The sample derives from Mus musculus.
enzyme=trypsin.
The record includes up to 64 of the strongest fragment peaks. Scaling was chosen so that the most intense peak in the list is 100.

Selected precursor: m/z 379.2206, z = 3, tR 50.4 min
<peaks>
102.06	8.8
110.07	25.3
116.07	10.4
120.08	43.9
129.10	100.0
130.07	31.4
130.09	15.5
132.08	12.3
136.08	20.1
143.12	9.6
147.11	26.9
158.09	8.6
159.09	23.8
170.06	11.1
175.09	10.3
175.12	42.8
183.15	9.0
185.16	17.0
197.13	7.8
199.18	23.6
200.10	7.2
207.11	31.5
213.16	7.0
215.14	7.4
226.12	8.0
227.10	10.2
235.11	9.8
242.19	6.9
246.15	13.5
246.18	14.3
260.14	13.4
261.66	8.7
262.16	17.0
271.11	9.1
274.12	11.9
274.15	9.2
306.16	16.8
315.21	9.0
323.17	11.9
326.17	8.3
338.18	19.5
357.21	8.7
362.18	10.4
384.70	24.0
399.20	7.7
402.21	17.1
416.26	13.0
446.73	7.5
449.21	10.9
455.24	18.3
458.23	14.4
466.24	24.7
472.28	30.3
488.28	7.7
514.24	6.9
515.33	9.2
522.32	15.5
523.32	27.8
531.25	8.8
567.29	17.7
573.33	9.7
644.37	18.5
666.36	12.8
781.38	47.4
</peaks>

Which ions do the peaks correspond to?
y1 175.12 | y2 338.18 | y3 466.24 | y4 567.29 | y5 666.36 | y6 781.38 | y7 2+ 455.24 | y1-NH3 158.09 | y3-NH3 449.21 | y7-NH3 2+ 446.73 | a2 199.18 | IKD internal 357.21 | imm Y 136.08

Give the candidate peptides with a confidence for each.
  IIKDVTQYR (prob. 99%)

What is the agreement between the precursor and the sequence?
The calculated m/z comes out at 379.2205, for an error of +0.2 ppm.

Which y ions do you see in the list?
y1, y2, y3, y4, y5, y6 and y7.